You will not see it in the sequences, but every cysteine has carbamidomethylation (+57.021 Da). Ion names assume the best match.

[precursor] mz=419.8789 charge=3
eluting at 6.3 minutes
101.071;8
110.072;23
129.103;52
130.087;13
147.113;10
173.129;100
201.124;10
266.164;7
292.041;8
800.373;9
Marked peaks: {"y1 +K": 147.11, "y6": 800.37, "b2 +TV": 201.12, "y1-H2O": 129.10, "y1-NH3": 130.09, "a2": 173.13, "H immonium": 110.07}
First choice: TVEKHDYTHK (0.90)
Formula: C55H84N16O18; Precursor error: -0.1 ppm; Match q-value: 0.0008; Order not shown by the fragments: T1-V2, E3-K4, H5-H9

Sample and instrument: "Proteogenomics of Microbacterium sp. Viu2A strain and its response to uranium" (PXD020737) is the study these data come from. The sample under study is from Microbacterium sp. The sample was digested using trypsin. Run on Q Exactive HF.